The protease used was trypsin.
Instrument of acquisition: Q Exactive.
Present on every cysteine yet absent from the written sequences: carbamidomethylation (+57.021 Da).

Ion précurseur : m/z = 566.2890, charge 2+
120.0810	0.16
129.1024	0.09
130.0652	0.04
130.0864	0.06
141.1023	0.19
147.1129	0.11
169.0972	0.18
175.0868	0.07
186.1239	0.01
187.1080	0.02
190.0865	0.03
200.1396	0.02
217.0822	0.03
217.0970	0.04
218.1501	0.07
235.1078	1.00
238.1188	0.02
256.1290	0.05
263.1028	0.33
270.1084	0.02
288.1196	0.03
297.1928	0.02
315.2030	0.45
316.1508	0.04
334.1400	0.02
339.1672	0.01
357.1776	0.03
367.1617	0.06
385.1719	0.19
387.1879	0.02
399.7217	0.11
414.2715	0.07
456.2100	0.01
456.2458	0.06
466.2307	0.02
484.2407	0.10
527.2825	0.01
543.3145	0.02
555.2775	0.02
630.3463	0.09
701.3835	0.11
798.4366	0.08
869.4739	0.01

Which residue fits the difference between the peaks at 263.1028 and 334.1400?
Here the gap is 71.0372, a match for alanine (A) with its residue mass of 71.0371.

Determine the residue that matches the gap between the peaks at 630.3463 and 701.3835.
Taking the difference yields 71.0372, in agreement with alanine (A), residue mass 71.0371.

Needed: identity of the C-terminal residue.
K (lysine).

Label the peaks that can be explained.
imm F (120.0810) | y(1)-18 (129.1024) | y(1)-17 (130.0864) | int AP-28 (141.1023) | y(1) (147.1129) | int AP (169.0972) | y(2)-18 (200.1396) | int SE (217.0822) | y(2) (218.1501) | a(2) (235.1078) | int PAS-18 (238.1188) | int PAS (256.1290) | b(2) (263.1028) | int ASE-18 (270.1084) | int ASE (288.1196) | y(3)-18 (297.1928) | y(3) (315.2030) | int SEV (316.1508) | b(3) (334.1400) | int PASE (385.1719) | int ASEV (387.1879) | y(8)^2+ (399.7217) | y(4) (414.2715) | int PASEV (484.2407) | y(5) (543.3145) | y(6) (630.3463) | y(7) (701.3835) | y(8) (798.4366) | y(9) (869.4739)

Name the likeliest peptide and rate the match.
DFAPASEVPAK
Probability correct: 99%
Runners-up: none

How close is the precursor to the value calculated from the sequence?
The calculated m/z is 566.2877, so the error is +2.3 ppm.

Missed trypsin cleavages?
No missed cleavages.